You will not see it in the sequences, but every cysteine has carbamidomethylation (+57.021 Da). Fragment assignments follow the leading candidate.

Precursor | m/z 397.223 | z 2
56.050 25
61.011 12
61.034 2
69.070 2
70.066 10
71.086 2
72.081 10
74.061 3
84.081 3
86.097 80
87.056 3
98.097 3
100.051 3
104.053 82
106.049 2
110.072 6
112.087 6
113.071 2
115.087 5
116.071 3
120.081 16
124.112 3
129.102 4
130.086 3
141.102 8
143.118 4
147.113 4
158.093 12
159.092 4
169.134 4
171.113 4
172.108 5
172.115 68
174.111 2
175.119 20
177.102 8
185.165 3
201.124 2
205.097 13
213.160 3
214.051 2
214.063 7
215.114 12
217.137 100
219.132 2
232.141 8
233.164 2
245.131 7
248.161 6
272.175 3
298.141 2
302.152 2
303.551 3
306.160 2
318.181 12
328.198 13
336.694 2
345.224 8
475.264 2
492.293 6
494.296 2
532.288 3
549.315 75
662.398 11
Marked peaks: 175.119: y1 +R, 232.141: y2 +G, 345.224: y3 +L, 492.293: y4 +F, 549.315: y5 +G, 662.398: y6 +L, 245.131: b2 +ML, 302.152: b3 +G, 158.093: y1-NH3, 215.114: y2-NH3, 328.198: y3-NH3, 475.264: y4-NH3, 532.288: y5-NH3, 217.137: a2, 143.118: int. LG-CO, 171.113: int. LG, 177.102: int. GF-CO, 205.097: int. GF, 318.181: int. LGF, 86.097: imm(L/I), 104.053: imm(M), 112.087: imm(R-NH3), 120.081: imm(F)
Interpretation: MLGFLGR [almost certain]
Formula: C36H60N10O8S | Calculated monoisotopic mass: 792.4316 Da | Explained intensity: 67% | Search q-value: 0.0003 | Measured neutral mass: 792.431 Da

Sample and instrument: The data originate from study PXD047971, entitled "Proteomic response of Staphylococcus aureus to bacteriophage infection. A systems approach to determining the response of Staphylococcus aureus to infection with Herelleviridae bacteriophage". Sampled organism(s): Staphylococcus aureus. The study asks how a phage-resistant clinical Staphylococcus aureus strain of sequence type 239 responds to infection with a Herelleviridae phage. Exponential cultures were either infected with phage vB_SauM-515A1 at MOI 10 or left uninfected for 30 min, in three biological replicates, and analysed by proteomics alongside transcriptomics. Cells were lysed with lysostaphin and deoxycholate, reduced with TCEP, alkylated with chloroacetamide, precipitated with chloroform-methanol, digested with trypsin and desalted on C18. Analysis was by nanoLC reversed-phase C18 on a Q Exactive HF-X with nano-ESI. Recorded for this sample: strain: SA191REV (sequence type 239); material: cells; medium: LB. Proteolytic enzyme: trypsin.